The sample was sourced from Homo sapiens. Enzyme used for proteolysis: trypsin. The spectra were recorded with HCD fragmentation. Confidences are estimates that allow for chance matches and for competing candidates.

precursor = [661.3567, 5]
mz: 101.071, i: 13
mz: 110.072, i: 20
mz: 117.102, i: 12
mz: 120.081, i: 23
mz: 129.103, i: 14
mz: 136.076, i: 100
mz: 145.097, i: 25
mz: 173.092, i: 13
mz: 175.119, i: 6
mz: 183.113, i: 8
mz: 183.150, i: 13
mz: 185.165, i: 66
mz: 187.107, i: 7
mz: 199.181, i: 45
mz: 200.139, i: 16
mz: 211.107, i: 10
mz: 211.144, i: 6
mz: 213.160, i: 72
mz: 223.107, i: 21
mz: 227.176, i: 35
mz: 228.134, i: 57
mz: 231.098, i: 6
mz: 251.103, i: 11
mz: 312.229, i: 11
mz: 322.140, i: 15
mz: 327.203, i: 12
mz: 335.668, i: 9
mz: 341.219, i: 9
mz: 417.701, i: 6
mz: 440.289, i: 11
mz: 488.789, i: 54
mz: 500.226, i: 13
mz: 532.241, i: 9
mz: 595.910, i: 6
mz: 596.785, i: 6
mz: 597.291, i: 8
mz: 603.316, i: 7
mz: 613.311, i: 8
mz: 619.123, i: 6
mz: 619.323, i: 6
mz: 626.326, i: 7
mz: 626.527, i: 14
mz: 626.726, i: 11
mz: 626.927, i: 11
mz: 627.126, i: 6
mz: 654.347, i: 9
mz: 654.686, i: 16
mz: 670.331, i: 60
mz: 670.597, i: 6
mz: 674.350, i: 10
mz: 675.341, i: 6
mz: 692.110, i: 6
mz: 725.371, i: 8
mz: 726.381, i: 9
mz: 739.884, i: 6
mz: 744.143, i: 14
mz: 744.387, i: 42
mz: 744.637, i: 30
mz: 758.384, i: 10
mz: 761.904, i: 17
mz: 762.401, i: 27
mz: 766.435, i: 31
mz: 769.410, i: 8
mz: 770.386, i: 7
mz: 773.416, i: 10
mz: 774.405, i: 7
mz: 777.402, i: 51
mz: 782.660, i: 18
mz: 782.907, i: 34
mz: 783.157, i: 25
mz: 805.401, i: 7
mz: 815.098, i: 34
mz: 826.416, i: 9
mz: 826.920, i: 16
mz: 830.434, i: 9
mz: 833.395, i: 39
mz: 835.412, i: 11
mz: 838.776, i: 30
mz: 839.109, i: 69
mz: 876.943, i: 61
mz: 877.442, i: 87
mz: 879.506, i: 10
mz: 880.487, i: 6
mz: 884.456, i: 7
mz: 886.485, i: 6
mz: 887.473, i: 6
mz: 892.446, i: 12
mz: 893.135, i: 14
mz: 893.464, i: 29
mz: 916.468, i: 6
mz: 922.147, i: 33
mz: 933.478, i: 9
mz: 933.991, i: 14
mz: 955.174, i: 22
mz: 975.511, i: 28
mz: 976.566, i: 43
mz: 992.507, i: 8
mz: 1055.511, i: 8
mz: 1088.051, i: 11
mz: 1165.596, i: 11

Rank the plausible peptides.
VLVQVSYAIGVSHPLSISIFHYGTSQKSER
Estimated confidence: 99%

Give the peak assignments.
136.08 (immonium Y) | 213.16 (b2) | 839.11 (y23^3 isotope) | 185.17 (a2) | 670.33 (y11^2) | 777.40 (y21^3) | 815.10 (y22^3) | 922.15 (y25^3) | 838.78 (y23^3) | 893.46 (y24^3 isotope) | 975.51 (y17^2) | 120.08 (immonium F) | 955.17 (y26^3) | 110.07 (immonium H) | 826.92 (y14^2) | 322.14 (internal-SYA) | 893.14 (y24^3) | 101.07 (immonium Q) | 327.20 (internal-VQV) | 892.45 (y8) | 1165.60 (y21^2) | 440.29 (b4) | 312.23 (b3) | 835.41 (y7) | 758.38 (y20^3) | 341.22 (internal-LVQ) | 1055.51 (y9) | 597.29 (y10^2 isotope) | 725.37 (y19^3) | 770.39 (y13^2) | 175.12 (y1) | 596.79 (y10^2)

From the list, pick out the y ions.
y1, y7, y8, y9, y10, y11, y13, y14, y17, y19, y20, y21, y22, y23, y24, y25 and y26.

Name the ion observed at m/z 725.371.
m/z 725.371, ion y19^3, the last 19 residues (SHPLSISIFHYGTSQKSER), charge 3+.

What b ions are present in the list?
b2, b3 and b4.